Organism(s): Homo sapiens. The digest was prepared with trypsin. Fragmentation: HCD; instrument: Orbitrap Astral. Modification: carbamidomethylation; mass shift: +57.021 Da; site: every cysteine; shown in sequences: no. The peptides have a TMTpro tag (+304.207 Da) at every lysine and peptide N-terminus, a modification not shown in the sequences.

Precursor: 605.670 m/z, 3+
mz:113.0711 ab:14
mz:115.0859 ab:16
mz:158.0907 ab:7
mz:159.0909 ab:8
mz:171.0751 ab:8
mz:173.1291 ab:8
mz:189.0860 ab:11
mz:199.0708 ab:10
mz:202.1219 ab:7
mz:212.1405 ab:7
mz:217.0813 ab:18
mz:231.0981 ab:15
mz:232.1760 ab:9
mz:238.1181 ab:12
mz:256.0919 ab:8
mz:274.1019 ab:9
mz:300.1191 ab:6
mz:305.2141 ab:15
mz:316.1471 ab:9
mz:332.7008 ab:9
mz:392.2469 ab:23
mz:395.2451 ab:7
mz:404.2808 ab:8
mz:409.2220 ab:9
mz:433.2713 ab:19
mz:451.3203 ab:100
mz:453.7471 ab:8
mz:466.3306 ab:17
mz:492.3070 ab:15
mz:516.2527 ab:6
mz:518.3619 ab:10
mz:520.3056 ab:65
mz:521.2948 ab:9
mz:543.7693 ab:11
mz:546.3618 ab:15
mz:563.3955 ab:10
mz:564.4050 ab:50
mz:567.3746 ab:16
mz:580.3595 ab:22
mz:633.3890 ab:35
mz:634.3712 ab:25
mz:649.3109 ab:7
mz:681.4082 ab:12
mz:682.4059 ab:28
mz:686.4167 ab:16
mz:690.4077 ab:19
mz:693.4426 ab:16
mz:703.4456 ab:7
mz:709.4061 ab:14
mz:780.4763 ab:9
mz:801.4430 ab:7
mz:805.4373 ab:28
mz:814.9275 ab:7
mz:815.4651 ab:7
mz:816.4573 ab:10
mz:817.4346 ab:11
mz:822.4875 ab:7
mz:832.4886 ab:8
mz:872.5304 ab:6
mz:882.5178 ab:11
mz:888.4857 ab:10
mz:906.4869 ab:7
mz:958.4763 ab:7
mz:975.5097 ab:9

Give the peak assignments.
451.3203 [y1 +K] | 564.4050 [y2 +L] | 693.4426 [y3 +E] | 780.4763 [y4 +S] | 392.2469 [b1 +S] | 520.3056 [b2 +Q] | 633.3890 [b3 +I] | 690.4077 [b4 +G] | 805.4373 [b5 +N[+0.9840]] | 906.4869 [b6 +T] | 492.3070 [a2] | 256.0919 [GN[+0.9840]T-H2O internal] | 274.1019 [GN[+0.9840]T internal] | 305.2141 [cleaved tag]

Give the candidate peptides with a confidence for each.
#1 SQIGN[+0.9840]TESELK, probability 99%

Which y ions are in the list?
y1, y2, y3 and y4.

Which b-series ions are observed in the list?
b1, b2, b3, b4, b5 and b6.

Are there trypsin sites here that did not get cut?
Count: 0.